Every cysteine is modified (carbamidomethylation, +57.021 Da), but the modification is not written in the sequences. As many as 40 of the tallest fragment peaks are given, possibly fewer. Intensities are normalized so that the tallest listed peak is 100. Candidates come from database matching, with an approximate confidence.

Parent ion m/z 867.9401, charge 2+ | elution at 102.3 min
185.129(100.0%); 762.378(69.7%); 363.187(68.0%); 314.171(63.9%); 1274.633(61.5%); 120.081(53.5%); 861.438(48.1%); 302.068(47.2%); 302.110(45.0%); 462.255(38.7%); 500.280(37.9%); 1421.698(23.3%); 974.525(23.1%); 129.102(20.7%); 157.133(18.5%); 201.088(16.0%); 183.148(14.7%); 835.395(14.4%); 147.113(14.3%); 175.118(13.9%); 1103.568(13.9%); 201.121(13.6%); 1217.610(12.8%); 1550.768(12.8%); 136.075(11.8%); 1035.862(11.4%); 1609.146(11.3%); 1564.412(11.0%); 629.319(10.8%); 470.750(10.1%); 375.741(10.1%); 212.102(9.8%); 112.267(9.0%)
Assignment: IAEFGNELVNWVSEK
Posterior probability: 0.99
Next best: none found
Mods: none
Chemical formula: C79H119N19O25
Error: +1.8 ppm
Explained intensity: 71%
Bonds covered: 11 of 14
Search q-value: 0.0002
Precursor neutral mass: 1733.866 Da
Annotation: 185.129 = b2 | 762.378 = y6 | 363.187 = y3 | 314.171 = b3 | 1274.633 = y11 | 120.081 = Imm-F | 861.438 = y7 | 462.255 = y4 | 1421.698 = y12 | 974.525 = y8 | 129.102 = y1-H2O | 157.133 = a2 | 201.088 = internal AE | 147.113 = y1 | 1103.568 = y9 | 1217.610 = y10 | 1550.768 = y13 | 629.319 = y11-NH3++

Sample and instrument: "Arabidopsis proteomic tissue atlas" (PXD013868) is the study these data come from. Taxon: Arabidopsis thaliana. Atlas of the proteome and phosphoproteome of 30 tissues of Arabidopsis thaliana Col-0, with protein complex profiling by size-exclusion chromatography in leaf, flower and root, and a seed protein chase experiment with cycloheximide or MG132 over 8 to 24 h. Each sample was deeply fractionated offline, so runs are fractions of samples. Recorded for this sample: strain: Columbia-0; genotype: wild type. The proteins had been digested by trypsin. Acquired on Q Exactive HF with HCD.